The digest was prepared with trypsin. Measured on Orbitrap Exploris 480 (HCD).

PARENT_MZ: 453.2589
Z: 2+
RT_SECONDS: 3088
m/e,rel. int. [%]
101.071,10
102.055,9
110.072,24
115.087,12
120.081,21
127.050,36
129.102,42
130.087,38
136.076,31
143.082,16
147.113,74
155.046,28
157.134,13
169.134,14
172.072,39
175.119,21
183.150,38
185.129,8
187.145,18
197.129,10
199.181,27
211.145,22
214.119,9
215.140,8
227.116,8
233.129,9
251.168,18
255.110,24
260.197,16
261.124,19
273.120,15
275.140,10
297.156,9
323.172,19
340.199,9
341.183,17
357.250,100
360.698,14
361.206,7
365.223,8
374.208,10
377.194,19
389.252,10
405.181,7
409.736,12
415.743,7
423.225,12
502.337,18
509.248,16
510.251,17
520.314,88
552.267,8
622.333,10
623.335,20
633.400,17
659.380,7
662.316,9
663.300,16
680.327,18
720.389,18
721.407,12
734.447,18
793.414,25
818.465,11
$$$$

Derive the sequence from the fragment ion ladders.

The precursor sits at m/z 453.2589 with charge 2+, so the neutral mass is 904.503 Da.

y series, C-terminal residue first, counted from water plus a proton (19.018):
y1 147.113: +128.095 = K
y2 260.197: +113.084 = L/I
y3 357.250: +97.053 = P
y4 520.314: +163.064 = Y
y5 633.400: +113.086 = L/I
y6 734.447: +101.047 = T
Spacing between the final y ion and MH+: 171.06 = a gap that may be G + N (this step gives no order)

We read the b series from the N-terminus, starting from a proton (1.007):
b2 172.072: +171.065 = a gap that may be G + N (this step gives no order)
b3 273.120: +101.048 = T

These steps get as far as [171.065 Da]TLYPLK, leaving the gaps open. Each L may be isoleucine.

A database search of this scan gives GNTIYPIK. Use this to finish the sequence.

- GN: calculated 171.064, observed 171.065
The peptide's calculated mass is 904.502 Da.

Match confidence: near certain, 99%
Fragment ions: y1 147.113; y2 260.197; y3 357.250; y4 520.314; y5 633.400; y6 734.447; b2 172.072; b3 273.120; y1-H2O 129.102; y1-NH3 130.087; y7-H2O²⁺ 415.743; b2-NH3 155.046; b3-H2O 255.110; IYP internal 374.208; imm Y 136.076